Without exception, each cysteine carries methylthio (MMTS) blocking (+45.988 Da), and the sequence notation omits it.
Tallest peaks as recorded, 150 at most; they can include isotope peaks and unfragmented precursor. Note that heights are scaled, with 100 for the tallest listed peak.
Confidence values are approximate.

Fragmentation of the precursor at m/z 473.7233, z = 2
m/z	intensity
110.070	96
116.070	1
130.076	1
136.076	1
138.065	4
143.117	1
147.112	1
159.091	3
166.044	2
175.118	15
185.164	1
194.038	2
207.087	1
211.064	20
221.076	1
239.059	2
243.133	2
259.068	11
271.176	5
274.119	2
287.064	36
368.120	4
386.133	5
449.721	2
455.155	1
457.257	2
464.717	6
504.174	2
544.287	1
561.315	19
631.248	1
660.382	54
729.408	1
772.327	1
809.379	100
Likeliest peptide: HCVSWIR - secure
Mods: only the fixed ones | Matched intensity: 88% | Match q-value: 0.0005 | From protein: F-BAR domain-containing protein (HPBE_LOCUS9834, A0A3P7ZEG5) | Taxon: Heligmosomoides polygyrus | Neutral mass: 945.432 Da | Order not fixed by the main ion series: S4-I6
Ion assignments: 110.07 (immonium H) | 159.09 (immonium W) | 175.12 (y1+) | 259.07 (a2+) | 271.18 (y2-NH3+) | 274.12 (internal SW) | 287.06 (b2+) | 368.12 (b3-H2O+) | 386.13 (b3+) | 455.16 (b4-H2O+) | 457.26 (y3-NH3+) | 464.72 (parent-H2O++) | 544.29 (y4-NH3+) | 561.32 (y4+) | 660.38 (y5+) | 772.33 (b6+) | 809.38 (y6+)

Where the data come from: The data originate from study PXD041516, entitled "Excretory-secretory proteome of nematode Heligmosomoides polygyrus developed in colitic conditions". The material is from Heligmosomoides polygyrus bakeri. Recorded for this sample: material: excretory-secretory products; time: L4 stage (6 days post infection). Cleavage enzyme: trypsin. Measurements were performed with LTQ Orbitrap Elite as the instrument.